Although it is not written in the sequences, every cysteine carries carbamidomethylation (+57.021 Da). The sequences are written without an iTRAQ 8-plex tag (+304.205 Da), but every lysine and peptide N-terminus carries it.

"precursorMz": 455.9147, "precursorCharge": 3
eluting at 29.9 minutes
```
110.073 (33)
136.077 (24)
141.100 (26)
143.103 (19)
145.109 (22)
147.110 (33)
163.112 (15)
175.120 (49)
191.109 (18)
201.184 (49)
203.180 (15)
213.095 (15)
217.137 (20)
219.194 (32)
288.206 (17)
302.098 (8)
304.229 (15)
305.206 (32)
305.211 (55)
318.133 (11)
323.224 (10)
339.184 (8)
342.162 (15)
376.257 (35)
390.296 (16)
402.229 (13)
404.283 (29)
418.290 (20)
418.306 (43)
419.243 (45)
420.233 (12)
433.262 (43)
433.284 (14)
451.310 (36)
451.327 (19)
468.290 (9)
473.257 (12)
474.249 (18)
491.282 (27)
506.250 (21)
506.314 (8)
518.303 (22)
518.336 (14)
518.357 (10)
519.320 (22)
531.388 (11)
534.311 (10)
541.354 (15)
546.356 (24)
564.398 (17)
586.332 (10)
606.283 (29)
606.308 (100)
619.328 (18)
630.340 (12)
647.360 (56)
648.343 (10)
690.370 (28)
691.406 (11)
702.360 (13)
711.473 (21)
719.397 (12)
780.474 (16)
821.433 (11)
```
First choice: ADDLEVMLR
Probability correct: 0.99
Mods: only the fixed ones
Chemical formula: C51[13C]7H100N15[15N]O19S
Calculated mass: 1364.7277 Da
Precursor mass error: -3.9 ppm
Backbone bonds with an ion: 7 of 8
Measured neutral mass: 1364.722 Da
Residues the ladder does not order: E5-V6
Fragment ions:
```
110.073 (33) ?
136.077 (24) ?
141.100 (26) ?
143.103 (19) ?
145.109 (22) ?
147.110 (33) ?
163.112 (15) ?
175.120 (49) y_1
191.109 (18) ?
201.184 (49) ?
203.180 (15) ?
213.095 (15) ?
217.137 (20) ?
219.194 (32) ?
288.206 (17) y_2
302.098 (8) ?
304.229 (15) ?
305.206 (32) ?
305.211 (55) ?
318.133 (11) ?
323.224 (10) ?
339.184 (8) ?
342.162 (15) ?
376.257 (35) b_1
390.296 (16) ?
402.229 (13) ?
404.283 (29) ?
418.290 (20) ?
418.306 (43) ?
419.243 (45) y_3
420.233 (12) ?
433.262 (43) ?
433.284 (14) ?
451.310 (36) ?
451.327 (19) ?
468.290 (9) ?
473.257 (12) ?
474.249 (18) ?
491.282 (27) b_2
506.250 (21) ?
506.314 (8) ?
518.303 (22) ?
518.336 (14) ?
518.357 (10) ?
519.320 (22) ?
531.388 (11) ?
534.311 (10) ?
541.354 (15) ?
546.356 (24) ?
564.398 (17) ?
586.332 (10) ?
606.283 (29) ?
606.308 (100) b_3
619.328 (18) ?
630.340 (12) y_5-NH3
647.360 (56) y_5
648.343 (10) ?
690.370 (28) ?
691.406 (11) ?
702.360 (13) ?
711.473 (21) ?
719.397 (12) b_4
780.474 (16) ?
821.433 (11) ?
```

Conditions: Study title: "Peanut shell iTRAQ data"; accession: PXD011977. Species sampled: Arachis hypogaea. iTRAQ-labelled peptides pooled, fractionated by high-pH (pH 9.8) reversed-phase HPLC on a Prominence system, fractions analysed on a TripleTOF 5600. The proteins were cleaved with trypsin. The instrument in this experiment was TripleTOF 5600.